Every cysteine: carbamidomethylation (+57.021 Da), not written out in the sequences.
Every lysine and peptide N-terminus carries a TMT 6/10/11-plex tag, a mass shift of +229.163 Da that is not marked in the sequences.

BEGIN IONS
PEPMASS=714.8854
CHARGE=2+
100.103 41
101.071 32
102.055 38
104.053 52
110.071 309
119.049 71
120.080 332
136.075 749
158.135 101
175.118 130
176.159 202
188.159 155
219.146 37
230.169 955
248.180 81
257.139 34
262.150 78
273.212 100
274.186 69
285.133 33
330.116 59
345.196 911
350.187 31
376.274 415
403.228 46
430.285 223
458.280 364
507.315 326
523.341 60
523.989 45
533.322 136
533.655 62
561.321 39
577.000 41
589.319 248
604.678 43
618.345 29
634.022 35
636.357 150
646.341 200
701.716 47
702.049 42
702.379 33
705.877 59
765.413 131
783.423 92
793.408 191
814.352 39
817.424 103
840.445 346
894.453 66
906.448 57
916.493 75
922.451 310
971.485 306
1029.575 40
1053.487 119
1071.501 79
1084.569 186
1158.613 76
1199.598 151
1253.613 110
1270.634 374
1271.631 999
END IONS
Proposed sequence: DIMGFEMK, 99%
Calculated monoisotopic mass: 1427.7558 Da
Mass error: +0.3 ppm
Bond coverage: 7 of 7
Measured neutral mass: 1427.756 Da
Residues whose order the peaks leave open: none
What each peak is: E immonium 102.055 | M immonium 104.053 | F immonium 120.080 | cleaved tag 230.169 | b1 345.196 | y1 376.274 | a2 430.285 | b2 458.280 | y2 507.315 | a3 561.321 | b3 589.319 | y3-H2O 618.345 | y3 636.357 | b4 646.341 | p-H2O++ 705.877 | y4-H2O 765.413 | y4 783.423 | b5 793.408 | y5 840.445 | a6 894.453 | b6 922.451 | y6 971.485 | b7 1053.487 | y7 1084.569

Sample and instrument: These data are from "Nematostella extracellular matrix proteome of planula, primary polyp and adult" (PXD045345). Taxon: Nematostella vectensis. Sample conditions: material: decellularized mesoglea (extracellular matrix). The enzyme used for digestion was trypsin. Acquired on Q Exactive.